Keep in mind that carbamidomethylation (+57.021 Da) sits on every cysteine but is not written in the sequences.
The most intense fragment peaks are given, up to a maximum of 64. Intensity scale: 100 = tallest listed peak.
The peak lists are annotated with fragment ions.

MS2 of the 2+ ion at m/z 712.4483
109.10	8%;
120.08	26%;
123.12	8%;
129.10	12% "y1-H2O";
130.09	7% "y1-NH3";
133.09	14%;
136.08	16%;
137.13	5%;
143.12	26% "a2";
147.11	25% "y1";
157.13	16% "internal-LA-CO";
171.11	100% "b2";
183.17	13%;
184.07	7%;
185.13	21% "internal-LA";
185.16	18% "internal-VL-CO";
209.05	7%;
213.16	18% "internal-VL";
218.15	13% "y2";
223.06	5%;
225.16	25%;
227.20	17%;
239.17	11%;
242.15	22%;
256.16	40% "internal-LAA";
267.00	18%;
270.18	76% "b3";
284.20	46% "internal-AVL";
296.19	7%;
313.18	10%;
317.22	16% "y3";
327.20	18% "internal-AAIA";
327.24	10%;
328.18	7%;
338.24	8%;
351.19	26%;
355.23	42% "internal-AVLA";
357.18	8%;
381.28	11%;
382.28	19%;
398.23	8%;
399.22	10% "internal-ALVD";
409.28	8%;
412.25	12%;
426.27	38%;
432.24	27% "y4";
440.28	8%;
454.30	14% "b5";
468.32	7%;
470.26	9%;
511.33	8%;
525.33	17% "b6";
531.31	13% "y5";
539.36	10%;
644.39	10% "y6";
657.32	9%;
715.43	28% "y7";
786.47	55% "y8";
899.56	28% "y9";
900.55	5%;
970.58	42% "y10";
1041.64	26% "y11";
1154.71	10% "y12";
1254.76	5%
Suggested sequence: VAVLAAIAALVDVAK
Posterior probability: 0.99
Alternatives: none found
Modified residues: none
Error: +0.7 ppm
Matched intensity: 64%
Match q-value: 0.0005
Neutral mass: 1422.882 Da
Order taken from the database: V1-A2

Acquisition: The specimen is from Saccharomycopsis capsularis. Sample details: strain: CBS5638; material: cells; treatment: sporulation; time: 24 days; medium: YM agar. Digestion: trypsin. Acquired on Q Exactive. Multiply charged fragments may be listed at their singly charged m/z, since the data were charge-deconvoluted.